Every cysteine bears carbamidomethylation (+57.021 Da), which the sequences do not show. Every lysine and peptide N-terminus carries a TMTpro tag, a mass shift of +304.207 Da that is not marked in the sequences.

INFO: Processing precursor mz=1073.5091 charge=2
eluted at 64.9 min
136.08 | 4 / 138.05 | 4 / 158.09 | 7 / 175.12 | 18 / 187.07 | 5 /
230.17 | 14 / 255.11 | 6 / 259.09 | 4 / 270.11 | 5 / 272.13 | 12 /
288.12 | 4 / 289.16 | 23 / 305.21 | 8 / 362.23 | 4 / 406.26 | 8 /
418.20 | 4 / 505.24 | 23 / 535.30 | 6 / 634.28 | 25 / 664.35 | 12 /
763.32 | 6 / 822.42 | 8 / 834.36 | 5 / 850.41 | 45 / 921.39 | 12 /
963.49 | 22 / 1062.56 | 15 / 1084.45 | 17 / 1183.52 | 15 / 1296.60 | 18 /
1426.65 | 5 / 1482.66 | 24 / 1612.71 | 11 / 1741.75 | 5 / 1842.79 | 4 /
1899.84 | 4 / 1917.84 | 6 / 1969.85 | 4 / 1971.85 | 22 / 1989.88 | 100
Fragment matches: y1 at 175.12, y2 at 289.16, y3 at 418.20, y4 at 505.24, y5 at 634.28, y6 at 763.32, y7 at 834.36, y8 at 921.39, y9 at 1084.45, y10 at 1183.52, y11 at 1296.60, y13 at 1482.66, b1 at 406.26, b2 at 535.30, b3 at 664.35, b5 at 850.41, b6 at 963.49, b7 at 1062.56, y1-NH3 at 158.09, y2-NH3 at 272.13, a5 at 822.42, internal EG at 187.07, internal EE at 259.09, internal SAE-H2O at 270.11, internal SAE at 288.12, imm. Y at 136.08, tag ion at 305.21
Ranked matches: {"TEEGEIVYSAEESENR": "99%"}
Molecular formula: C83[13C]7H141N21[15N]2O37
Calculated monoisotopic mass: 2145.0034 Da
Error: +0.1 ppm
Backbone bonds with an ion: 14 of 15
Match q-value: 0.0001
Protein: Heterogeneous nuclear ribonucleoprotein L-like (Hnrnpll, Q921F4)
Species: Mus musculus
Precursor neutral mass: 2145.004 Da
Order not shown by the fragments: G4-E5

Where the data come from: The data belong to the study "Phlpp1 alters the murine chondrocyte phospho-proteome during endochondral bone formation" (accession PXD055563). The sample comes from Mus musculus. Recorded for this sample: material: chondrocytes; extract: total protein (unenriched); fraction: 12. Proteolysis was carried out with trypsin. Instrument of acquisition: Orbitrap Fusion Lumos.